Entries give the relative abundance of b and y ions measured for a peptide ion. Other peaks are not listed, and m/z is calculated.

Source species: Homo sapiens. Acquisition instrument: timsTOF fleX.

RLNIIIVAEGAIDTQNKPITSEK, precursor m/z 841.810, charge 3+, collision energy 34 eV
picco 363.187: 0.248 <y3>;
picco 411.782: 0.594 <b7++>;
picco 511.821: 1.000 <b9++>;
picco 674.372: 0.238 <y6>;
picco 751.396: 0.346 <y14++>;
picco 802.467: 0.535 <y7>;
picco 804.459: 0.555 <b15++>;
picco 822.556: 0.515 <b7>;
picco 1150.694: 0.456 <b11>;
picco 1373.727: 0.089 <y12>;
picco 1378.805: 0.089 <b13>;
picco 1444.764: 0.218 <y13>

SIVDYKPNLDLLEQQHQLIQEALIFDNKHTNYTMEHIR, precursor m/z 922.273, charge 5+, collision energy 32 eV
picco 651.306: 0.945 <y10++>;
picco 685.345: 0.626 <y5>;
picco 786.393: 0.198 <y6>;
picco 917.473: 0.846 <b8>;
picco 959.965: 0.769 <y15++>;
picco 1016.507: 1.000 <y16++>;
picco 1052.026: 0.132 <y17++>;
picco 1063.499: 0.615 <y8>;
picco 1068.060: 0.583 <b18++>;
picco 1253.153: 0.802 <b21++>;
picco 1288.671: 0.681 <b22++>;
picco 1345.213: 0.868 <b23++>

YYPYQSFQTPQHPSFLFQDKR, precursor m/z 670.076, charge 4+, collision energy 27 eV
picco 303.214: 0.860 <y2>;
picco 424.187: 0.903 <b3>;
picco 546.299: 0.204 <y4>;
picco 569.306: 0.774 <y9++>;
picco 693.368: 0.527 <y5>;
picco 750.391: 1.000 <y12++>;
picco 1046.024: 0.398 <y17++>

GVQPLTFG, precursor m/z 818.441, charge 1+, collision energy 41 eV
picco 285.156: 0.319 <b3>;
picco 324.155: 0.476 <y3>;
picco 382.208: 0.497 <b4>;
picco 495.293: 0.330 <b5>;
picco 534.292: 1.000 <y5>;
picco 596.340: 0.438 <b6>;
picco 662.351: 0.881 <y6>;
picco 743.409: 0.427 <b7>

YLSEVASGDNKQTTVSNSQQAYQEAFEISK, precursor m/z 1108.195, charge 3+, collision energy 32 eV
picco 347.229: 0.545 <y3>;
picco 364.187: 0.102 <b3>;
picco 476.271: 0.102 <y4>;
picco 592.298: 0.273 <b5>;
picco 623.340: 1.000 <y5>;
picco 750.367: 0.477 <b7>;
picco 922.415: 0.466 <b9>;
picco 941.445: 0.909 <b18++>;
picco 1005.474: 0.795 <b19++>;
picco 1114.542: 0.648 <y9>;
picco 1186.554: 0.500 <b22++>;
picco 1313.637: 0.114 <y11>;
picco 1424.157: 0.523 <b26++>

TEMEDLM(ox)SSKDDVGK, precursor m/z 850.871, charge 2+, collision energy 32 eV
picco 303.203: 1.000 <y3>;
picco 491.181: 0.118 <b4>;
picco 533.257: 0.118 <y5>;
picco 719.292: 0.697 <b6>;
picco 835.416: 0.487 <y8>;
picco 982.451: 0.816 <y9>;
picco 1398.540: 0.724 <b12>;
picco 1470.645: 0.118 <y13>

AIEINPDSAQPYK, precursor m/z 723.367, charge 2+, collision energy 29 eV
picco 310.176: 0.194 <y2>;
picco 314.171: 0.472 <b3>;
picco 407.229: 0.604 <y3>;
picco 427.255: 0.523 <b4>;
picco 535.287: 0.201 <y4>;
picco 541.298: 0.641 <b5>;
picco 606.325: 0.256 <y5>;
picco 638.351: 0.263 <b6>;
picco 693.357: 0.170 <y6>;
picco 753.378: 0.098 <b7>;
picco 808.384: 0.201 <y7>;
picco 840.410: 0.147 <b8>;
picco 905.436: 1.000 <y8>;
picco 911.447: 0.140 <b9>;
picco 1019.479: 0.548 <y9>;
picco 1039.505: 0.256 <b10>;
picco 1132.563: 0.138 <y10>;
picco 1136.558: 0.057 <b11>;
picco 1261.606: 0.174 <y11>;
picco 1299.622: 0.118 <b12>

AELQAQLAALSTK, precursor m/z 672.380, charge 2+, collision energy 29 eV
picco 201.087: 1.000 <b2>;
picco 314.171: 0.492 <b3>;
picco 513.267: 0.715 <b5>;
picco 519.314: 0.431 <y5>;
picco 703.435: 0.146 <y7>;
picco 831.493: 0.377 <y8>;
picco 902.531: 0.584 <y9>;
picco 1030.589: 0.154 <y10>;
picco 1143.673: 0.277 <y11>

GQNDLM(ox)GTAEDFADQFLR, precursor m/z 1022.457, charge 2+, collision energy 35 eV
picco 300.130: 0.657 <b3>;
picco 675.277: 0.869 <b6>;
picco 678.357: 0.212 <y5>;
picco 896.462: 1.000 <y7>;
picco 1211.569: 0.283 <y10>;
picco 1369.638: 0.364 <y12>

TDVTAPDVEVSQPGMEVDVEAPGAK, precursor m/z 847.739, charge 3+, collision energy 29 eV
picco 372.224: 0.950 <y4>;
picco 443.261: 0.677 <y5>;
picco 488.235: 0.879 <b5>;
picco 507.759: 0.647 <y10++>;
picco 572.304: 0.697 <y6>;
picco 650.316: 0.869 <y13++>;
picco 700.315: 0.455 <b7>;
picco 757.861: 0.758 <y15++>;
picco 786.399: 0.667 <y8>;
picco 799.383: 0.758 <b8>;
picco 807.396: 0.950 <y16++>;
picco 871.917: 0.545 <y17++>;
picco 885.468: 0.445 <y9>;
picco 928.426: 1.000 <b9>;
picco 1014.510: 0.384 <y10>;
picco 1027.491: 0.879 <y20++>;
picco 1027.494: 0.121 <b10>;
picco 1063.010: 0.596 <y21++>;
picco 1113.533: 0.667 <y22++>;
picco 1114.526: 0.697 <b11>;
picco 1145.551: 0.445 <y11>;
picco 1242.585: 0.515 <b12>;
picco 1299.625: 0.192 <y13>

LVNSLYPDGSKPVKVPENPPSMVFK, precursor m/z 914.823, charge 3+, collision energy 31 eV
picco 294.181: 0.319 <y2>;
picco 327.203: 0.648 <b3>;
picco 527.319: 0.517 <b5>;
picco 690.382: 0.461 <b6>;
picco 799.451: 0.879 <b15++>;
picco 921.003: 0.846 <y17++>;
picco 1027.043: 1.000 <y19++>;
picco 1108.575: 0.791 <y20++>